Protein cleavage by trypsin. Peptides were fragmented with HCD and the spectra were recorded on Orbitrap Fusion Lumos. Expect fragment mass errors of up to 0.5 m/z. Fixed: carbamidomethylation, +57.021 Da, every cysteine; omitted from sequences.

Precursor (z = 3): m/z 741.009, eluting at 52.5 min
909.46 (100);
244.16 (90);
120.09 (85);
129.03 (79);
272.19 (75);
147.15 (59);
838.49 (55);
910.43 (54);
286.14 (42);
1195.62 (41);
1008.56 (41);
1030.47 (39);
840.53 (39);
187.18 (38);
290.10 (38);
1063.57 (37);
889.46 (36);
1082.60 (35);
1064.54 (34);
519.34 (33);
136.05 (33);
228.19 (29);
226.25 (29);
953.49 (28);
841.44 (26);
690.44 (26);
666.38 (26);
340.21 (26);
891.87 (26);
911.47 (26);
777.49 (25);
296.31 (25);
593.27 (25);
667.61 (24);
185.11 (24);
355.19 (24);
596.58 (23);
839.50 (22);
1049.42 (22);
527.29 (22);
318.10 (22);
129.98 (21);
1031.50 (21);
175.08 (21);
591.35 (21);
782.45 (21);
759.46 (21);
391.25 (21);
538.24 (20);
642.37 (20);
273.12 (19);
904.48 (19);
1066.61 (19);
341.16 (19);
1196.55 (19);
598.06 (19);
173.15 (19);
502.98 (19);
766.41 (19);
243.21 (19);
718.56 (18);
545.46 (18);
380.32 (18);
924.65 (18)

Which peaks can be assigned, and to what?
147.15 [y1 +K], 244.16 [y2 +P], 519.34 [y4 +FQ], 666.38 [y5 +F], 391.25 [y6^2 +D], 838.49 [y7 +G], 909.46 [y8 +A], 1008.56 [y9 +V], 290.10 [b2 +EC], 766.41 [b6], 1066.61 [b9 +NVS], 226.25 [y2-H2O], 355.19 [y3-NH3], 1049.42 [b9-NH3], 120.09 [immonium F], 839.50 [y7 M+1], 910.43 [y8 M+1]

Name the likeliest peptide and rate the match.
ECPNQHNVSFVAGDFFQPK - 99%